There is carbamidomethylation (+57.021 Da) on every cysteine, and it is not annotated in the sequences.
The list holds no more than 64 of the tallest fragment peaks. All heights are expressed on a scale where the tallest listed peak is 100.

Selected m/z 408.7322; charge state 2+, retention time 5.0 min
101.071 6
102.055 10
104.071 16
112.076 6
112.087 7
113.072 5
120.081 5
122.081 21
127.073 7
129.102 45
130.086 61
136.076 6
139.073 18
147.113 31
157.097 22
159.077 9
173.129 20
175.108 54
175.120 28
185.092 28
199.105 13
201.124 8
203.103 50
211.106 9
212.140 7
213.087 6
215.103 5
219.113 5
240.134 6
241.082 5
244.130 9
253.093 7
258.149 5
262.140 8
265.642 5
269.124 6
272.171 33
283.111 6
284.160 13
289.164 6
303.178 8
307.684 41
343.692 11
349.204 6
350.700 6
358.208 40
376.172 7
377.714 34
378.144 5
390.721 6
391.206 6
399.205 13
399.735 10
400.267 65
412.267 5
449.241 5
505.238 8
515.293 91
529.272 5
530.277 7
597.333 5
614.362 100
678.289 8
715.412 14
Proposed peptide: TTVDKPR
Confidence in the match: 0.99
Modified residues: none | Theoretical neutral mass: 815.4501 Da | Intensity explained: 56% | Measured neutral mass: 815.450 Da
Peak identities: 614.362 y5, 515.293 y4, 400.267 y3, 175.108 a2, 203.103 b2, 307.684 y5^2, 358.208 y6^2, 272.171 y2, 175.120 y1, 185.092 b2-18, 173.129 TV-28 internal, 715.412 y6, 284.160 b3-18, 244.130 DK internal, 201.124 TV internal, 112.087 R-17 immonium, 349.204 y6-18^2, 258.149 y4^2, 215.103 VD internal, 597.333 y5-17

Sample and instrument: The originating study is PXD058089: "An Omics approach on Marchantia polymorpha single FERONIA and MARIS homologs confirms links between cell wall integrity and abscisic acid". Derived from Marchantia polymorpha. The sample: run type: fraction series; material: thallus with rhizoids; pooled conditions: Tak-1, Tak-2, Mpfer-1, Mpmri-1; extract: strong cation exchange fractionation; fraction: SCX fraction 6. Cleavage enzyme: trypsin. Fragmentation: HCD; instrument: Q Exactive Plus.